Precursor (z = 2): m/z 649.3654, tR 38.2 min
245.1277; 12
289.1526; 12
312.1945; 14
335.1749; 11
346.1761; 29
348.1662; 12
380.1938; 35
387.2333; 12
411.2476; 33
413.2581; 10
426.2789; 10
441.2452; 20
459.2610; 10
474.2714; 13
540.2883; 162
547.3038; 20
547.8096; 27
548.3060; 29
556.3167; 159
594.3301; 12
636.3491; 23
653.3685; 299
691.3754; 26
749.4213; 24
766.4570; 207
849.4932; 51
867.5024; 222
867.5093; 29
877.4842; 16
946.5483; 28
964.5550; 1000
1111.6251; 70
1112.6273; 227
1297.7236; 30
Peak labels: 411.2476 = y3+; 540.2883 = y4+; 653.3685 = y5+; 766.4570 = y6+; 867.5024 = y7+; 964.5550 = y8+; 1111.6251 = y9+; 556.3167 = y9++; 636.3491 = y5-NH3+; 849.4932 = y7-H2O+; 946.5483 = y8-H2O+; 474.2714 = y8-NH3++; 1297.7236 = prec+; 245.1277 = int FP; 346.1761 = int FPT; 380.1938 = int LEH; 459.2610 = int FPTI; 691.3754 = int PTILEH
Peptide call: SVFPTILEHVR (prob. 0.99)
Chemical formula: C60H96N16O16; Calculated mass: 1296.7190 Da; Precursor error: -2.1 ppm; Intensity explained: 83%; Protein match: Cell development regulator SpmY (spmY, A0A0H3C7R4)

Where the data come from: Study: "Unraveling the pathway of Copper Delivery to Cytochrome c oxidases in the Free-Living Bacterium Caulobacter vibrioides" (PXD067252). The sample analysed here came from Caulobacter vibrioides NA1000. The sample: strain: NA1000; material: whole cells. The peptides result from digestion with trypsin. Note that the instrument was timsTOF Pro.